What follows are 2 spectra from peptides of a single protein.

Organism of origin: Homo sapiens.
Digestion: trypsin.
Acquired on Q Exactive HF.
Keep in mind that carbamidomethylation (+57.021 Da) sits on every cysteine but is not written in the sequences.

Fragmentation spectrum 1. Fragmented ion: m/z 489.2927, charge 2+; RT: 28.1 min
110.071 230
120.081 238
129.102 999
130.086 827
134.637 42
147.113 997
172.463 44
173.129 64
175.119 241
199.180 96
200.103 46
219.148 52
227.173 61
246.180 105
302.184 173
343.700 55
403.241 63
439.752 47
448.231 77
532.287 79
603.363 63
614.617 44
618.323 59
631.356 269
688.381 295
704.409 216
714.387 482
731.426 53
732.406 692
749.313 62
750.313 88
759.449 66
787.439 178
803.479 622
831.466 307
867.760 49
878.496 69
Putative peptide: VFREVTVK
Certainty: high
Also possible: n/a
Peak annotations: y1 +K 147.113, y2 +V 246.180, y7 878.496, y7++ 439.752, b3 +VFR 403.241, b4 +E 532.287, b5 +V 631.356, b6 +T 732.406, b7 +V 831.466, y1-H2O 129.102, y1-NH3 130.086, b6-H2O 714.387, a2 219.148, a5 603.363, a6 704.409, a7 803.479, Imm-F 120.081

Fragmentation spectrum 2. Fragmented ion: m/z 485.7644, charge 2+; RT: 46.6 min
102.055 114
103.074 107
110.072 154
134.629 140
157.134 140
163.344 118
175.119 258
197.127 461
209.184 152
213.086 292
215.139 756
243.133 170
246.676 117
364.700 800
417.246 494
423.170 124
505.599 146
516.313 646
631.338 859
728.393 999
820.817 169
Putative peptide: ELPDVLER
Certainty: high
Also possible: n/a
Peak annotations: y1 +R 175.119, y3 +LE 417.246, y4 +V 516.313, y5 +D 631.338, y6 +P 728.393, y6++ 364.700, b2 +EL 243.133, a1 102.055, a2 215.139, PD internal 213.086

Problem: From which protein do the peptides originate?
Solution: Prolyl endopeptidase (PREP, P48147).

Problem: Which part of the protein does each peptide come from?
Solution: ELPDVLER (163-170), VFREVTVK (421-428).

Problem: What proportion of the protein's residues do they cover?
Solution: Coverage by residue: 16 of 710 (2%).